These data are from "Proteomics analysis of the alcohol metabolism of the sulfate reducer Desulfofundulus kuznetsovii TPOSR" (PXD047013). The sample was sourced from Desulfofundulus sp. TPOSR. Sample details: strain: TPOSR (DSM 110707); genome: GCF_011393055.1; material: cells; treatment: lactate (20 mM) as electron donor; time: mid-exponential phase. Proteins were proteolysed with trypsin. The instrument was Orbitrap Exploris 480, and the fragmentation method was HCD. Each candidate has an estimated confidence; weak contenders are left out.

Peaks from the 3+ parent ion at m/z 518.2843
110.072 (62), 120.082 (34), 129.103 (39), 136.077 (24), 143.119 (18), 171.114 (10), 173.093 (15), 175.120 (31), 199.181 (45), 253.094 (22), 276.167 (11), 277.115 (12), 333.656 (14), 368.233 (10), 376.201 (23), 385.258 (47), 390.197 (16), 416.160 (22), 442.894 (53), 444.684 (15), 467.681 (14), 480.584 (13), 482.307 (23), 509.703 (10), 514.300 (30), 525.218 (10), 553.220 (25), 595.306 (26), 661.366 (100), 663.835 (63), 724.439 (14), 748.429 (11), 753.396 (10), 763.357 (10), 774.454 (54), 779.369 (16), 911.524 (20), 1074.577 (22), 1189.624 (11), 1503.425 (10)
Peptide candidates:
* LLHDFH[Oxidation]LFEPIR [likely, 65%]
* something else [unlikely, 35%]
Assignments:
y5 661.366
y10 2+ 663.835
imm H 110.072
y6 774.454
y10 3+ 442.894
y3 385.258
a2 199.181
imm F 120.082
y1 175.120
y4 514.300
y9 2+ 595.306
internal HDFH[Oxidation] 553.220
internal HD 253.094
y8 1074.577
internal DFH[Oxidation] 416.160
b6 2+ 390.197
y11 3+ 480.584
y3-NH3 368.233